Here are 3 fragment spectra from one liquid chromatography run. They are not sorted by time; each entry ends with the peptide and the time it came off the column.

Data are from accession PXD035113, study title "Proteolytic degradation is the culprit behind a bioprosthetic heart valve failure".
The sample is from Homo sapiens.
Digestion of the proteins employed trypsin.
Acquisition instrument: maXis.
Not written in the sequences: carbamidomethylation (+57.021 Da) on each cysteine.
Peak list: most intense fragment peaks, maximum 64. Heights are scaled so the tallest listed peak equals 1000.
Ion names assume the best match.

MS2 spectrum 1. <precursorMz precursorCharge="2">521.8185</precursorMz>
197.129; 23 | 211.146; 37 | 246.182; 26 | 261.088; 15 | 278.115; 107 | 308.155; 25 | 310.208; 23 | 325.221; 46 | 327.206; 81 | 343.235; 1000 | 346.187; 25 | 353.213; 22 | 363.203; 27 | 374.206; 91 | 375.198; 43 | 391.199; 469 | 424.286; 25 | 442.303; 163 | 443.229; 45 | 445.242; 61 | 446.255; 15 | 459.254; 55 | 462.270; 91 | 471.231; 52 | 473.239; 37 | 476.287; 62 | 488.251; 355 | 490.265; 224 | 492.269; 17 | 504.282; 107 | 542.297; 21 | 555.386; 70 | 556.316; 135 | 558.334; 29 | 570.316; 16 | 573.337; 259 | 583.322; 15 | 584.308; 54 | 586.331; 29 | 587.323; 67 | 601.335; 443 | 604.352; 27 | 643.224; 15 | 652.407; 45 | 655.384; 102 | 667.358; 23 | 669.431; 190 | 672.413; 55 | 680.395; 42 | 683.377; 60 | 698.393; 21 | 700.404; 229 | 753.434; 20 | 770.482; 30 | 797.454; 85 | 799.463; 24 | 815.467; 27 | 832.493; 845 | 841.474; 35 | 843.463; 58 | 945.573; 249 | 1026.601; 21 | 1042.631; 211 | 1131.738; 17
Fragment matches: y2 +VK (246.182), y3 +P (343.235), y4 +V (442.303), y5 +L (555.386), y6 +N (669.431), y7 +Y (832.493), y8 +I (945.573), b2 +PI (211.146), b3 +Y (374.206), b4 +N (488.251), b5 +L (601.335), b6 +V (700.404), b7 +P (797.454), y3-H2O (325.221), y6-NH3 (652.407), y7-NH3 (815.467), b5-H2O (583.322), b5-NH3 (584.308), b6-NH3 (683.377), a5 (573.337), a6 (672.413), precursor (1042.631), internal-VP (197.129), internal-YN (278.115), internal-NLV (327.206), internal-IYN (391.199), internal-YNLV (490.265), internal-IYNL (504.282)
Top candidate: PIYNLVPVK
Chance of being right: 0.99
Also possible: none in contention
tR = 31.6 min

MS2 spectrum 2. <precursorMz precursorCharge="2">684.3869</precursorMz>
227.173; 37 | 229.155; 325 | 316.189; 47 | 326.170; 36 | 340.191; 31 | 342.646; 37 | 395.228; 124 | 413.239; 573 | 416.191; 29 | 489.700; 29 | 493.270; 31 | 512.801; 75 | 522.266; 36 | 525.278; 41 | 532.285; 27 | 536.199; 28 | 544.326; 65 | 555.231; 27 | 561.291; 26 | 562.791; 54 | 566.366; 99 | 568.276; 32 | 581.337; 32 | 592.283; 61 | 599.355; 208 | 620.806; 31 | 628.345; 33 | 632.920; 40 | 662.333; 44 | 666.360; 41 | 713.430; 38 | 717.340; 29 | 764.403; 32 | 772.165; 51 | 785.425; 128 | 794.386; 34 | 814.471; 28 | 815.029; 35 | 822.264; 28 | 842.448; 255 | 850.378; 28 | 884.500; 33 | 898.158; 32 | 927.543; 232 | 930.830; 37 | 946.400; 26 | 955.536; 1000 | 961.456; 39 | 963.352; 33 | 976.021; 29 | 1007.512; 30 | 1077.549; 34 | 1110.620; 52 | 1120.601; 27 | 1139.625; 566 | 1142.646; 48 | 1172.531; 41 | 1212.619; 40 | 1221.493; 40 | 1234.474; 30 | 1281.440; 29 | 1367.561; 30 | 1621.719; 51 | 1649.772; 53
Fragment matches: y2 +PI (229.155), y3 +S (316.189), y4 +P (413.239), b5 (599.355), b6 +W (785.425), b7 +G (842.448), b8 +I (955.536), b10 +PS (1139.625), y4-H2O (395.228), b5-H2O (581.337), a8 (927.543)
Top candidate: RITEVWGIPSPI
Chance of being right: 0.99
Also possible: none in contention
tR = 36.4 min

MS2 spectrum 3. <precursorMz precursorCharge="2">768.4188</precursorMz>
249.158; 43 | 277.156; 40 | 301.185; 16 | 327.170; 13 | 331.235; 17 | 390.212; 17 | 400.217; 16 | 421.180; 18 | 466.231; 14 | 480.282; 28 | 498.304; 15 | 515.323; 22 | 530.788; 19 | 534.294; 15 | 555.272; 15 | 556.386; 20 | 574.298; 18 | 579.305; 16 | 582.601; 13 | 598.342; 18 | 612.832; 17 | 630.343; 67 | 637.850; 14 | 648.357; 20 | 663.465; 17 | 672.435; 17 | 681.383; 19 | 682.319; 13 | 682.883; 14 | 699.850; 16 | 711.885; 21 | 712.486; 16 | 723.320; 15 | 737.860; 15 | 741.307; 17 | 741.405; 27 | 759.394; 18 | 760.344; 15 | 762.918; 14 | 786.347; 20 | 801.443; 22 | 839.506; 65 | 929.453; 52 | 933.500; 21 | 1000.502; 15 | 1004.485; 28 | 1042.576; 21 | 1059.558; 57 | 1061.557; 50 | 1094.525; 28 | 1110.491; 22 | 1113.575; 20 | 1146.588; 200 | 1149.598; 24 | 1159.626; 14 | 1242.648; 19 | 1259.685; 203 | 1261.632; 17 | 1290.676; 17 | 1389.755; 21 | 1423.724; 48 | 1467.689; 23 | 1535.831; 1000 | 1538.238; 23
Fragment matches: y3 +LAK (331.235), y5 +PS (515.323), y8 +APR (839.506), y10 +GM(diox) (1059.558), y11 +S (1146.588), y12 +I (1259.685), y12(2+) (630.343), y13(2+) +Y (711.885), b2 +IY (277.156), b5 +ISG (534.294), y12-NH3 (1242.648), b9-NH3 (1004.485), a2 (249.158), precursor (1535.831), internal-ISGM(diox) (421.180)
Top candidate: IYISGM(diox)APRPSLAK
Chance of being right: 0.90
Also possible: none in contention
tR = 18.4 min